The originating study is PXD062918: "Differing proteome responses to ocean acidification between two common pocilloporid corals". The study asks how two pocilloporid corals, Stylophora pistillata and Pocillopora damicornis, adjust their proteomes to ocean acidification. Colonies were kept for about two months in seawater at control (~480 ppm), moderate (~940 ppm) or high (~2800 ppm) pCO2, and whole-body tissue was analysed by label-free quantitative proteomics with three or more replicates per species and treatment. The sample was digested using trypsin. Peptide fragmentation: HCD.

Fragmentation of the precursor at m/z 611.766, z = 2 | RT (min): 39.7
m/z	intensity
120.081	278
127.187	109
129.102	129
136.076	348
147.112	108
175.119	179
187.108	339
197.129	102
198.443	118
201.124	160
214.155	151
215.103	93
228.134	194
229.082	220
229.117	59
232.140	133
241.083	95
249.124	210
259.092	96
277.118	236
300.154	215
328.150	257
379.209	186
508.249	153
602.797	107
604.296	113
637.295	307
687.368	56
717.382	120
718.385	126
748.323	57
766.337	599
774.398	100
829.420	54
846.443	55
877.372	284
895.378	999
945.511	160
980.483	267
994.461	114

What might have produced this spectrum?
[Acetyl]-ADVEEEEFGR - very strong, 99%

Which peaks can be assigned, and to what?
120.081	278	F immonium
127.187	109	unknown
129.102	129	unknown
136.076	348	unknown
147.112	108	unknown
175.119	179	y1
187.108	339	int(DV-28)
197.129	102	unknown
198.443	118	unknown
201.124	160	int(VE-28)
214.155	151	unknown
215.103	93	int(DV)
228.134	194	unknown
229.082	220	b2
229.117	59	int(VE)
232.140	133	y2
241.083	95	int(EE-18)
249.124	210	int(EF-28)
259.092	96	int(EE)
277.118	236	int(EF)
300.154	215	a3
328.150	257	b3
379.209	186	y3
508.249	153	y4
602.797	107	unknown
604.296	113	unknown
637.295	307	y5
687.368	56	unknown
717.382	120	unknown
718.385	126	unknown
748.323	57	y6-18
766.337	599	y6
774.398	100	unknown
829.420	54	unknown
846.443	55	unknown
877.372	284	y7-18
895.378	999	y7
945.511	160	unknown
980.483	267	unknown
994.461	114	unknown

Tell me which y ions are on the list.
y1, y2, y3, y4, y5, y6 and y7.

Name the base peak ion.
m/z 895.378, ion y7, the last 7 residues (EEEEFGR), charge 1+.